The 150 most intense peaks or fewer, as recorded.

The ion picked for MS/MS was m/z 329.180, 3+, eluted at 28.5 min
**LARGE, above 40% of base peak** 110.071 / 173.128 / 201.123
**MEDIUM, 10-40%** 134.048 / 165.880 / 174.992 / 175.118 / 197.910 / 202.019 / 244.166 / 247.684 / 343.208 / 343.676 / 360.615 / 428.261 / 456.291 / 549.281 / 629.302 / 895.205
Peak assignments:
- 175.118: y1
- 549.281: y4
- 343.676: y5++
- 201.123: b2
- 173.128: a2
- 110.071: immonium H
Peptide candidates: {"SLVHITC(cam)R": "98%"}
Molecular formula: C41H72N14O12S; Theoretical neutral mass: 984.5175 Da; Explained intensity: 57%

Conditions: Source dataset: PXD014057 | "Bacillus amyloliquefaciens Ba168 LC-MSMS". Organism: Bacillus amyloliquefaciens. Culture supernatant proteins precipitated with ammonium sulfate, FASP digestion with trypsin, C18 desalting; nanoLC-MS/MS on C18 (60 min gradient) with Q Exactive, positive mode, data-dependent top10 HCD. Recorded for this sample: strain: Ba168 (CGMCC 6462); material: culture supernatant proteins; medium: inorganic nitrogen medium (glucose, ammonium sulfate); time: 72 h; extract: ammonium sulfate precipitate, tryptic digest. Proteins were cut into peptides with trypsin. Note that the instrument was Q Exactive.